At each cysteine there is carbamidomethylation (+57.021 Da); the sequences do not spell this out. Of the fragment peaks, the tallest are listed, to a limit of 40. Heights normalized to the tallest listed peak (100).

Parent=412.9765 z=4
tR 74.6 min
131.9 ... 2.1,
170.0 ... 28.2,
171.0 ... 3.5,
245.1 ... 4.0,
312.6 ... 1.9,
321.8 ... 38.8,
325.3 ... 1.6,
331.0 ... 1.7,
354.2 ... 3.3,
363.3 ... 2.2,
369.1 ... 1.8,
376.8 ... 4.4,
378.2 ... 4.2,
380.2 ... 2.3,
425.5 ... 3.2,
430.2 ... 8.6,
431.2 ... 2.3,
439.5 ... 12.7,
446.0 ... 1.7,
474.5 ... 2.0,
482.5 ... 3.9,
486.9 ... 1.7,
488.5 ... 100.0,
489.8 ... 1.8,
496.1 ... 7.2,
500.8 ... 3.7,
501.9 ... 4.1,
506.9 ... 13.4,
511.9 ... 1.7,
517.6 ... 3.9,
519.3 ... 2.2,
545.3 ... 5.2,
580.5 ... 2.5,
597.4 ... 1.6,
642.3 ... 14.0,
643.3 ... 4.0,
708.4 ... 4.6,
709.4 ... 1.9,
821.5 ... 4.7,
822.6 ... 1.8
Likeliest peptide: WFRIYKIPDGKPE
Estimated confidence: 0.99
PTMs: none | Calculated monoisotopic mass: 1647.8773 Da | Precursor error: -0.3 ppm | Bond coverage: 7 of 12 | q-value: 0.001 | Species: Schizosaccharomyces pombe
Interpreted peaks: 245.1 (y2), 430.2 (y4), 545.3 (y5), 642.3 (y6), 321.8 (y6^2+), 378.2 (y7^2+), 580.5 (y10^2+), 488.5 (y12^3+), 439.5 (y11^3+ or b6-17^2+), 431.2 (y4 iso1), 643.3 (y6 iso1)

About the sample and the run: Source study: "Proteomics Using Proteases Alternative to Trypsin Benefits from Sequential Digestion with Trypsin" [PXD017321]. The biological source of the sample is Schizosaccharomyces pombe OY26. Cells lysed in RIPA with protease inhibitors, short in-gel run on 4-12% Bis-Tris gel, reduction/alkylation, in-gel digestion (AspN or GluC, 16 h), C18 StageTip desalting; nanoLC C18 110 min gradient, Orbitrap Elite, top-20 CID in ion trap. Sample details: strain: oy26; material: whole cell lysate; extract: in-gel digest with GluC. The proteins underwent Glu-C digestion. Acquired on LTQ Orbitrap Elite with CID. Fragments were measured at unit resolution, so match them within 0.5 m/z.